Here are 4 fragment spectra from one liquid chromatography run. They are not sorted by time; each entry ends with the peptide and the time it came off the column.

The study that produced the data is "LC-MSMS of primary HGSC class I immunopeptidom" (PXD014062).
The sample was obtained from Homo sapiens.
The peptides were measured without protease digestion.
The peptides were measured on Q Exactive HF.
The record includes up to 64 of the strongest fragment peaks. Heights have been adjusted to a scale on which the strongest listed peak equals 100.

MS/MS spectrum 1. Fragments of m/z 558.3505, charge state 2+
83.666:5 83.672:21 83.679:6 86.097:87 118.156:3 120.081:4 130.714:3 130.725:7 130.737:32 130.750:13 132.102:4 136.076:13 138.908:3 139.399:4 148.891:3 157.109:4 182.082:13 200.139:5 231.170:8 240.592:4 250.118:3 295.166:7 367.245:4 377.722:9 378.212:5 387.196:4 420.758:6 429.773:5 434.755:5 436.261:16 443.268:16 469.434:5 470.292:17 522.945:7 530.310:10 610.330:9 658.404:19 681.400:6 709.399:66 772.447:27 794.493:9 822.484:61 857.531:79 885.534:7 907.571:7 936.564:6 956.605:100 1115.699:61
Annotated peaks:
* 132.102 = y1+
* 231.170 = y2+
* 367.245 = b3+
* 530.310 = b4+
* 658.404 = b5+
* 772.447 = b6+
* 885.534 = b7+
* 443.268 = b7++
* 377.722 = b6-H2O++
* 378.212 = b6-NH3++
* 434.755 = b7-NH3++
* 857.531 = a7+
* 1115.699 = p+
* 86.097 = imm. L/I
* 136.076 = imm. Y
Best candidate: RPLYKNIVL
Match confidence: 99%
Elution time: 71.7 minutes

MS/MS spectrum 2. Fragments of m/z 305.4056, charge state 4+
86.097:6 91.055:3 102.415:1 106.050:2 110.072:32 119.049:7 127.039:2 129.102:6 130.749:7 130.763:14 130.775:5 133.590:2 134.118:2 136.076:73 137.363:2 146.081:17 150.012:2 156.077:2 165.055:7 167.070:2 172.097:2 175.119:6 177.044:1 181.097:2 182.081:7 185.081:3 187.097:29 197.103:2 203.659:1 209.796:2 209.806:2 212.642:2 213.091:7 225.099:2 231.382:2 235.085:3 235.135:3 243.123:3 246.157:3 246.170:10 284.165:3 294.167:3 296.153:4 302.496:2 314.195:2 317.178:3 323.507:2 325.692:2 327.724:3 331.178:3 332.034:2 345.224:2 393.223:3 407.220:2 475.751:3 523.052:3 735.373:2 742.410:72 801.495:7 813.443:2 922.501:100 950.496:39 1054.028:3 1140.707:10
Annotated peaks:
* 182.081 = y1+
* 294.167 = b2+
* 325.692 = b5++
* 813.443 = b6+
* 407.220 = b6++
* 950.496 = b7+
* 475.751 = b7++
* 317.178 = b5-NH3++
* 922.501 = a7+
* 86.097 = imm. L/I
* 110.072 = imm. H
* 136.076 = imm. Y
Best candidate: HRIKDYHSY
Match confidence: 98%
Elution time: 19.0 minutes

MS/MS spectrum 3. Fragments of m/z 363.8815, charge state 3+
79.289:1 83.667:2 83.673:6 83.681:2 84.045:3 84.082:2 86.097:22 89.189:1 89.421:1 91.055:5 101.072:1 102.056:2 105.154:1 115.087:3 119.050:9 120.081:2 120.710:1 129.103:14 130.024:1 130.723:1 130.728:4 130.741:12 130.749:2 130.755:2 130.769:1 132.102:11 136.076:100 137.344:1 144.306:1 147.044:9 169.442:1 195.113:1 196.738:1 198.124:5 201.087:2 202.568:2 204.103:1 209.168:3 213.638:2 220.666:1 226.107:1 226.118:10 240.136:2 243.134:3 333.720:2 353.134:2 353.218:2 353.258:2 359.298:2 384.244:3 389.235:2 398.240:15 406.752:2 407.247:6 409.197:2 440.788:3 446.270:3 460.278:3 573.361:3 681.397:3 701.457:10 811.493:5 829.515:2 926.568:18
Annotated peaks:
* 132.102 = y1+
* 460.278 = y4+
* 573.361 = y5+
* 701.457 = y6+
* 829.515 = y7+
* 926.568 = y8+
* 243.134 = y2-H2O+
* 406.752 = y7-NH3++
* 198.124 = internal PQ-CO
* 201.087 = internal AE
* 226.118 = internal PQ
* 84.045 = imm. E-H2O
* 84.082 = imm. K-NH3
* 86.097 = imm. L/I
* 101.072 = imm. Q
* 102.056 = imm. E
* 136.076 = imm. Y
Best candidate: YPQKIKAEL
Match confidence: 99%
Elution time: 48.9 minutes

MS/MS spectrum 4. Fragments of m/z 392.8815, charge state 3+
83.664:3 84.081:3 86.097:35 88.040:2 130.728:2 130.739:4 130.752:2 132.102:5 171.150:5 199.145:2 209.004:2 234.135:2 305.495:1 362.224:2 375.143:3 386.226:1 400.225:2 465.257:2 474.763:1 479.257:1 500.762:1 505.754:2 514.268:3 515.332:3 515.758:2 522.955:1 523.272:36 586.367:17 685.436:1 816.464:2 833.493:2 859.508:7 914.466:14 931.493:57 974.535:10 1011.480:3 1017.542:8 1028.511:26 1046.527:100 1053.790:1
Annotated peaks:
* 132.102 = y1+
* 816.464 = b6+
* 931.493 = b7+
* 523.272 = b8++
* 400.225 = b6-NH3++
* 914.466 = b7-NH3+
* 1028.511 = b8-NH3+
* 514.268 = b8-H2O++
* 84.081 = imm. K-NH3
* 86.097 = imm. L/I
* 88.040 = imm. D
Best candidate: KRFRPMDNL
Match confidence: 99%
Elution time: 49.0 minutes